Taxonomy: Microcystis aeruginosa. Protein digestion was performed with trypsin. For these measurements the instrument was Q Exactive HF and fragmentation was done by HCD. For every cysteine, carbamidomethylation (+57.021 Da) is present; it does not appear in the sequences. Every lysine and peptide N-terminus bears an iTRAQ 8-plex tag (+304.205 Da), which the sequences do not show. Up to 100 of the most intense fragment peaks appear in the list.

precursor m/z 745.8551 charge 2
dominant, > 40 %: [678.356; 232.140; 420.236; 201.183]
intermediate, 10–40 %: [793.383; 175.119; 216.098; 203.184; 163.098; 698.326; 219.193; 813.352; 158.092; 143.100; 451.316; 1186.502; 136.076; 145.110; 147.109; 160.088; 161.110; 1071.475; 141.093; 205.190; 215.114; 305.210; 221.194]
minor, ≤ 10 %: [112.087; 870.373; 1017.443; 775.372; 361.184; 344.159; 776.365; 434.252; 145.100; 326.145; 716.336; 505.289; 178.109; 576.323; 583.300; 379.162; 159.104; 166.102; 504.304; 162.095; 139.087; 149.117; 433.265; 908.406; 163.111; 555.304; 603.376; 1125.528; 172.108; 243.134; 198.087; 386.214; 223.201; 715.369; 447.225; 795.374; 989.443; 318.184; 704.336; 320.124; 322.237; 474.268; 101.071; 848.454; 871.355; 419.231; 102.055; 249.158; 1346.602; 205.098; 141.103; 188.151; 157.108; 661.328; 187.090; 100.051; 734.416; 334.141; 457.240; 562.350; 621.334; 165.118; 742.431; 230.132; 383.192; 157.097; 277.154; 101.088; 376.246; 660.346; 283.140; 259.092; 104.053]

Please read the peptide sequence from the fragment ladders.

The precursor's neutral mass is 1489.696 Da, given m/z 745.8551 and charge 2+.

y ladder, read from the C-terminal end, beginning with water plus a proton (19.018):
y1 175.119: +156.101 = R
y2 232.140: +57.021 = G
y3 361.184: +129.044 = E
y4 474.268: +113.084 = L/I
y5 621.334: +147.066 = F
y6 678.356: +57.022 = G
y7 793.383: +115.027 = D
y8 908.406: +115.023 = D
y9 1071.475: +163.069 = Y
What remains between the final y ion and the whole peptide (MH+)? 419.23 = D with the terminal +304.21

Starting from a proton (1.007), the b series reads from the N-terminus:
b1 420.236: +419.229 = D with the terminal +304.21
b2 583.300: +163.064 = Y
b3 698.326: +115.026 = D
b4 813.352: +115.026 = D
b5 870.373: +57.021 = G
b6 1017.443: +147.070 = F

The peptide in the match is DYDDGFIEGR, at 1489.699 Da by calculation. These steps cannot tell L from I.

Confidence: very high
Peak assignments: 175.119: y1+, 232.140: y2+, 361.184: y3+, 474.268: y4+, 621.334: y5+, 678.356: y6+, 793.383: y7+, 908.406: y8+, 1071.475: y9+, 420.236: b1+, 583.300: b2+, 698.326: b3+, 813.352: b4+, 870.373: b5+, 1017.443: b6+, 157.108: y1-H2O+, 158.092: y1-NH3+, 215.114: y2-NH3+, 344.159: y3-NH3+, 457.240: y4-NH3+, 660.346: y6-H2O+, 661.328: y6-NH3+, 775.372: y7-H2O+, 776.365: y7-NH3+, 555.304: a2+, 989.443: a6+, 205.098: int(GF), 243.134: int(IE), 320.124: int(DGF), 447.225: int(GFIE), 102.055: immonium E, 112.087: immonium R-NH3, 136.076: immonium Y, 305.210: whole tag